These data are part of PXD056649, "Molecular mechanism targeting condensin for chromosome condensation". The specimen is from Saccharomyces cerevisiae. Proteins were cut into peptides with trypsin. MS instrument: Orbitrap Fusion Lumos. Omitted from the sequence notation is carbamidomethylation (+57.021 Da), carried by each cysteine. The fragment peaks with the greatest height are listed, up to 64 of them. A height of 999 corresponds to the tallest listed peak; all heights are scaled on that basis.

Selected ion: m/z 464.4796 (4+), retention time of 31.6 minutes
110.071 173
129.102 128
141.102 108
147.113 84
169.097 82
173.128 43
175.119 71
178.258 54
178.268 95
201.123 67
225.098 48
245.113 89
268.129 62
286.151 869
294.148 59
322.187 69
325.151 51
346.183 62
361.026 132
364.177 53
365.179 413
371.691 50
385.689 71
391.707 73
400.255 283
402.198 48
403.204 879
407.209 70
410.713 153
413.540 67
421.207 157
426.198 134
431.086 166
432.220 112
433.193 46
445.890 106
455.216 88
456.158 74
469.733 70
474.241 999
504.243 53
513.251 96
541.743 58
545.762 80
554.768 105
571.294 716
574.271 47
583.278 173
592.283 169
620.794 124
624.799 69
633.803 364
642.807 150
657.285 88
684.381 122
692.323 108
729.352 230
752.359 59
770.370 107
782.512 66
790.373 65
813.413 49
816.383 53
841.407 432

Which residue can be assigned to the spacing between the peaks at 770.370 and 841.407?
The match is alanine (A): gap 71.037, residue mass 71.037.

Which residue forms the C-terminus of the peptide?
The residue is arginine (R).

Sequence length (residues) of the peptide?
19 amino acid residues.

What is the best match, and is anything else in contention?
LAHSHSHAPSTGTPAGGNR (0.99)

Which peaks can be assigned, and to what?
110.071 → immonium H
141.102 → AP-CO internal
169.097 → AP internal
175.119 → y1+
225.098 → HS internal
286.151 → y6++
322.187 → b3+
346.183 → y3+
385.689 → b7++
403.204 → y4+
421.207 → b8++
433.193 → AHSH internal
469.733 → b9++
474.241 → y5+
504.243 → b10-H2O++
513.251 → b10++
554.768 → b11-H2O++
571.294 → y6+
583.278 → b12-H2O++
592.283 → b12++
633.803 → b13-H2O++
642.807 → b13++
752.359 → b7-H2O+
770.370 → b7+
813.413 → a8+
841.407 → b8+

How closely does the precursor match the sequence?
Taking 464.4793 as the calculated m/z, the error equals +0.6 ppm.

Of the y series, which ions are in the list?
y1, y3, y4, y5 and y6.

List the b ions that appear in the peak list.
b3, b7, b8, b9, b10, b12 and b13.